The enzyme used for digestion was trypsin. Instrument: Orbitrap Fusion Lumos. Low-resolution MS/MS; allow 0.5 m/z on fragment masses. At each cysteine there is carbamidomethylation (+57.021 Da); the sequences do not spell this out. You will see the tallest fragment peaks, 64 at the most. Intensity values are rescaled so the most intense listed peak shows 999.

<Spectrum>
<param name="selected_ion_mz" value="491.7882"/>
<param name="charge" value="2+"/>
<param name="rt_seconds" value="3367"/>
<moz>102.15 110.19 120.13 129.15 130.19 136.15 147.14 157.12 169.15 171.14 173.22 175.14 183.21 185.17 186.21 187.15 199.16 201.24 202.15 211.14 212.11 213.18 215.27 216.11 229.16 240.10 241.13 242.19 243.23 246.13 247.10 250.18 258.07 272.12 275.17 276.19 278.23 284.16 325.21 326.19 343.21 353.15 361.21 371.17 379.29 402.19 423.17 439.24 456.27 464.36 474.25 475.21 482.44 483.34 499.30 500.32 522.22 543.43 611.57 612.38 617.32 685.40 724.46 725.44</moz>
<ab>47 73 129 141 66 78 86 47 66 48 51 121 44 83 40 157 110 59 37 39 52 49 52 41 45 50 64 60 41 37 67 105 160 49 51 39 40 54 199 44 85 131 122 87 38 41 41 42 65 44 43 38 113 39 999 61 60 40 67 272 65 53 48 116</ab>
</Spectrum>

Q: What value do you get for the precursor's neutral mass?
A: In daltons, 981.562, from (m/z − 1.00728) × 2.

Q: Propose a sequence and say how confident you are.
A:
1) EGALLPLNR (99%)

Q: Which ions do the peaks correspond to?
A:
102.15: a1
157.12: y1-H2O
169.15: b2-H2O
175.14: y1
187.15: b2
240.10: b3-H2O
250.18: y4++
258.07: b3
272.12: y2-NH3
343.21: a4
353.15: b4-H2O
371.17: b4
402.19: y3
456.27: a5
499.30: y4
500.32: y4 13C
612.38: y5
725.44: y6

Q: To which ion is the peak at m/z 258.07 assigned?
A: The peak at m/z 258.07 comes from b3, that is, the first 3 residues (EGA), charge 1+.

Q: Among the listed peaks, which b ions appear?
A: b2, b3 and b4.

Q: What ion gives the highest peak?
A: m/z 499.30 is labelled y4, which refers to the last 4 residues (PLNR), charge 1+.

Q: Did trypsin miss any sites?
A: It has none.